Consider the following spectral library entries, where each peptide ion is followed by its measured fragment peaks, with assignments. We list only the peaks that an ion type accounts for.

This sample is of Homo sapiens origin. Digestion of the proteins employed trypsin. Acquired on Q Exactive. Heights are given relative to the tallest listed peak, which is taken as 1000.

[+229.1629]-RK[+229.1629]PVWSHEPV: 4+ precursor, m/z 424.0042
{102.055, 122} = Imm-E
{110.072, 1000} = Imm-H
{111.073, 66} = Imm-H+i
{118.086, 15} = y1
{159.092, 115} = Imm-W
{193.639, 12} = b1^2
{197.104, 44} = int. SH-CO
{197.128, 15} = y2-H2O
{215.139, 351} = y2
{225.098, 29} = int. SH
{230.170, 230} = whole tag
{372.268, 22} = b2^2
{386.271, 50} = b1
{404.927, 11} = b6^3
{412.282, 16} = b3-NH3^2
{461.322, 13} = b4-H2O^2
{715.536, 47} = a2
{726.504, 121} = b2-NH3
{840.584, 18} = b3
{911.657, 307} = a4
{922.627, 89} = b4-NH3
{939.654, 94} = b4
{1097.737, 200} = a5
{1108.705, 41} = b5-NH3
{1125.733, 97} = b5
{1184.768, 197} = a6
{1194.752, 67} = b6-H2O
{1212.764, 41} = b6
Confidence: 99%

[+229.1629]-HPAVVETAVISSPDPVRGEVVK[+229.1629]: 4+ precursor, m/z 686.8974
{102.055, 32} = Imm-E
{110.072, 88} = Imm-H
{145.097, 23} = int. TA-CO
{169.097, 34} = int. PA
{169.134, 53} = int. PV-CO
{173.092, 33} = int. TA
{185.092, 31} = int. SP
{185.165, 34} = int. VI-CO
{197.128, 19} = int. PV
{201.124, 22} = int. IS
{213.087, 111} = int. PD
{213.159, 21} = int. VI
{229.119, 33} = int. VE
{230.170, 353} = whole tag
{232.645, 32} = b2^2
{284.124, 26} = int. ETA-H2O
{302.136, 20} = int. ETA
{312.156, 73} = int. DPV
{339.234, 75} = a1
{376.276, 186} = y1
{458.793, 22} = y6^2
{464.282, 31} = b2
{475.344, 89} = y2
{507.324, 271} = a3
{517.796, 41} = b8^2
{535.320, 772} = b3
{539.293, 22} = int. PVRGE
{574.412, 64} = y3
{606.393, 263} = a4
{614.364, 26} = y9^2
{634.388, 959} = b4
{697.407, 32} = y11-H2O^2
{703.456, 21} = y4
{705.459, 113} = a5
{733.453, 877} = b5
{760.476, 119} = y5
{834.503, 28} = a6
{862.499, 216} = b6
{899.552, 50} = y6-NH3
{945.536, 544} = b7-H2O
{963.547, 104} = b7
{1016.575, 95} = b8-H2O
{1034.583, 42} = b8
{1094.686, 28} = y8-H2O
{1112.700, 1000} = y8
{1307.755, 36} = y10-NH3
{1324.781, 139} = y10
{1411.810, 108} = y11
{1498.844, 259} = y12
{1611.929, 187} = y13
{1710.996, 106} = y14
Confidence: 99%

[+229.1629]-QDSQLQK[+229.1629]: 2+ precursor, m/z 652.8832
{101.071, 30} = Imm-Q
{216.098, 27} = int. SQ
{230.170, 1000} = whole tag
{329.183, 26} = int. SQL
{330.234, 147} = a1
{331.124, 13} = int. DSQ
{358.229, 235} = b1
{376.276, 351} = y1
{473.257, 508} = b2
{486.326, 28} = y2-H2O
{487.310, 66} = y2-NH3
{504.334, 243} = y2
{532.294, 31} = a3
{542.276, 14} = b3-H2O
{560.287, 118} = b3
{617.419, 210} = y3
{643.878, 60} = p-H2O^2
{644.369, 151} = p-NH3^2
{660.351, 117} = a4
{670.338, 39} = b4-H2O
{688.347, 335} = b4
{728.448, 32} = y4-NH3
{745.480, 60} = y4
{773.436, 80} = a5
{801.431, 211} = b5
{832.509, 267} = y5
{901.494, 48} = a6
{912.468, 14} = b6-NH3
{929.492, 162} = b6
Confidence: 99%

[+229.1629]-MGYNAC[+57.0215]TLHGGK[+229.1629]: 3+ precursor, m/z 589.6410
{110.071, 926} = Imm-H
{133.043, 128} = Imm-C(cam)
{136.076, 145} = Imm-Y
{186.087, 21} = int. NA
{195.087, 86} = int. HG
{223.156, 20} = int. LH-CO
{230.170, 539} = whole tag
{251.150, 26} = int. LH
{252.109, 15} = int. HGG
{262.087, 15} = int. C[+57.0215]T
{278.113, 17} = int. YN
{308.171, 16} = int. LHG
{335.134, 23} = int. GYN
{361.210, 134} = b1
{370.736, 16} = y5^2
{376.276, 163} = y1
{418.232, 288} = b2
{433.297, 233} = y2
{490.319, 1000} = y3
{553.300, 156} = a3
{581.295, 342} = b3
{609.367, 19} = y4-H2O
{627.377, 520} = y4
{667.344, 101} = a4
{695.338, 657} = b4
{738.380, 144} = a5
{740.463, 76} = y5
{766.374, 333} = b5
{841.511, 27} = y6
{898.411, 191} = a6
{926.406, 265} = b6
{999.456, 138} = a7
{1009.441, 96} = b7-H2O
{1027.452, 146} = b7
{1112.541, 51} = a8
{1123.512, 18} = b8-NH3
{1140.537, 41} = b8
Confidence: 99%